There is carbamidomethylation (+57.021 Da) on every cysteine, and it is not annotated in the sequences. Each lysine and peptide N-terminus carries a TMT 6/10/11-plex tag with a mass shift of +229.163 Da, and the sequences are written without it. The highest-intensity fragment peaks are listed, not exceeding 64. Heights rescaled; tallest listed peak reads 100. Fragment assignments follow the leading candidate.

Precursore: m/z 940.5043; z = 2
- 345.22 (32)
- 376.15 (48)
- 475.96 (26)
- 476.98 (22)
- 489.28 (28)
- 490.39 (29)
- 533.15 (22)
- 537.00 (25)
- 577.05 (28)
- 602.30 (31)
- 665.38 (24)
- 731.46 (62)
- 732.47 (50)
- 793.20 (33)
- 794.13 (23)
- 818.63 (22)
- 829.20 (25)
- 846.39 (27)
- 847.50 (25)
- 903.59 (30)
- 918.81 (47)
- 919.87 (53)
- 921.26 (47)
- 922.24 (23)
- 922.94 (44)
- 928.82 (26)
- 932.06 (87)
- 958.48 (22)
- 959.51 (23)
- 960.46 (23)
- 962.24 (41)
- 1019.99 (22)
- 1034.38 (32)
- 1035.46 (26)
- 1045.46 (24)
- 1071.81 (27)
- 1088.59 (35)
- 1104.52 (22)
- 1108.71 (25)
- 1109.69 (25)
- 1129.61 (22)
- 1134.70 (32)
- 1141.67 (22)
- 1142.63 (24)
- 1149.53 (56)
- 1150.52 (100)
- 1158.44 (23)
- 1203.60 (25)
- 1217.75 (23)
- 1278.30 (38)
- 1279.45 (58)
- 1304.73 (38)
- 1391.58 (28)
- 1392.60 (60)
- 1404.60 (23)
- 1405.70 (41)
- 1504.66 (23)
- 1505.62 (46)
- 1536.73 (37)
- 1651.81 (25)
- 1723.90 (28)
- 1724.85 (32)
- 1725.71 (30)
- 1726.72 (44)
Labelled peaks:
345.22,b1+
376.15,y1+
475.96,b2+
489.28,y2+
577.05,b3+
602.30,y3+
731.46,y4+
793.20,b5+
846.39,y5+
921.26,b6+
922.24,b6+ isotope
959.51,y6+
1034.38,b7+
1035.46,b7+ isotope
1149.53,b8+
1278.30,b9+
1391.58,b10+
1404.60,y10+
1504.66,b11+
Likeliest peptide: DMTSEQLDEILK
Reliability: 99%
Runners-up: none
Theoretical neutral mass: 1879.0014 Da; Precursor mass error: -3.9 ppm; Explained intensity: 29%; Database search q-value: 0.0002; Protein's organism: Homo sapiens; Neutral mass: 1878.994 Da; Order not shown by the fragments: S4-E5

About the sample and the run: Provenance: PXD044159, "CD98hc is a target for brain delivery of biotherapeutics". Origin (species): Homo sapiens. The protease used was trypsin. MS instrument: Orbitrap Fusion | fragmentation: CID. Fragment m/z values are accurate only to about 0.5.